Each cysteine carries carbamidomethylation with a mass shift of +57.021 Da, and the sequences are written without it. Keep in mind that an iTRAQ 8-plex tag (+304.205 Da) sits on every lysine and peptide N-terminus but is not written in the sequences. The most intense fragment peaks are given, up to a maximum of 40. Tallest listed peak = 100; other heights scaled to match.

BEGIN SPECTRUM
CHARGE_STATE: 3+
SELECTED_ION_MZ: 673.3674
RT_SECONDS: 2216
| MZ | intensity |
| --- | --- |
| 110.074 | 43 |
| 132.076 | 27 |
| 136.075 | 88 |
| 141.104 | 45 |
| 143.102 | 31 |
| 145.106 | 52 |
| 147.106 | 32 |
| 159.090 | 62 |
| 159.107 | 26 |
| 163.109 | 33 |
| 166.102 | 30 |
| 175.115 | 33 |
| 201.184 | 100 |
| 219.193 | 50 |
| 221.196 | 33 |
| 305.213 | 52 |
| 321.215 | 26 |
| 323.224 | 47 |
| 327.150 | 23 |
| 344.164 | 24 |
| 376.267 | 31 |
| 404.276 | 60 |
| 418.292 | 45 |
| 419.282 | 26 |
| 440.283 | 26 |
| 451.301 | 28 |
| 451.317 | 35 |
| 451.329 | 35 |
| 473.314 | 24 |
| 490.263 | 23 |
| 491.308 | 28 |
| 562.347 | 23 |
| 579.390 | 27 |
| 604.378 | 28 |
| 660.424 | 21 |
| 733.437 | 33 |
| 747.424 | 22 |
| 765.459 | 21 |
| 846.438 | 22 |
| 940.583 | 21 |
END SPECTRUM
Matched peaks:
mz,ion
451.317,y1+
765.459,y3+
404.276,b1+
491.308,b2+
733.437,b4+
562.347,y2-NH3+
159.090,imm W
305.213,intact tag
Top hit: VSIEAGSTFGWQK 90%
PTMs: only the fixed ones | Monoisotopic mass: 2017.1094 Da | Intensity explained: 22% | Bonds covered: 5 of 12 | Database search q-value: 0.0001 | Precursor neutral mass: 2017.080 Da | Order not shown by the fragments: I3-E4, A5-G10, W11-Q12

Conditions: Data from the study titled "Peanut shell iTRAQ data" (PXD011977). The sample under study is from Arachis hypogaea. Sample conditions: run type: fraction series; material: shell; extract: high-pH reversed-phase peptide fraction; itraq channels: mixed treatment conditions. Proteins were proteolysed with trypsin. The peptides were measured on TripleTOF 5600.